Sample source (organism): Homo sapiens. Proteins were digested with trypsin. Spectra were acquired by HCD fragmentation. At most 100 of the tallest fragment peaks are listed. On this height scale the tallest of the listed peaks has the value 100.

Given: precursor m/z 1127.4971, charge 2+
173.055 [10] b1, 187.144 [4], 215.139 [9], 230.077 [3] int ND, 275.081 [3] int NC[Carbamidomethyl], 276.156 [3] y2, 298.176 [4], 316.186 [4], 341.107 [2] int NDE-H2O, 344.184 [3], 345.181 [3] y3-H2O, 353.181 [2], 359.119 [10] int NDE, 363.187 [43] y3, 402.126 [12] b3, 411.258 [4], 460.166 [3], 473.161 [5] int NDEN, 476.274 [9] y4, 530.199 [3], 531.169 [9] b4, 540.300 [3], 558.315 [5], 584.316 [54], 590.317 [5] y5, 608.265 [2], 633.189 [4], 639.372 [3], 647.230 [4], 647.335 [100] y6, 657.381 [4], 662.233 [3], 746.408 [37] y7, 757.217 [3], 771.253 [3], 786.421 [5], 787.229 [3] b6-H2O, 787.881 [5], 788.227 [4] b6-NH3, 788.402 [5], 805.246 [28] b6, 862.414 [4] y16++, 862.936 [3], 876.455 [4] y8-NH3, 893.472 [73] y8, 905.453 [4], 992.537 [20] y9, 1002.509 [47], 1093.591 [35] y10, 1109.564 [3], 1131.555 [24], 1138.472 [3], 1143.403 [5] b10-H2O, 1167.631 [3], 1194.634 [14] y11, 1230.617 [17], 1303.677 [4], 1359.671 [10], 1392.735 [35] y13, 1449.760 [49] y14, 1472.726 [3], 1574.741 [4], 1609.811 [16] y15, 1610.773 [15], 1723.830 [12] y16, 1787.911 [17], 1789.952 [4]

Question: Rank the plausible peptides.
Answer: [Carbamyl]-ENDENC[Carbamidomethyl]GPTTTVFVGNISEK, probability 99%

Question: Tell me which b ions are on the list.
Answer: b1, b3, b4 and b6.

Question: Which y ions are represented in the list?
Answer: y2, y3, y4, y5, y6, y7, y8, y9, y10, y11, y13, y14, y15 and y16.

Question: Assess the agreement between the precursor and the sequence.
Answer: The calculated m/z equals 1127.5001; accordingly, the error equals -2.6 ppm.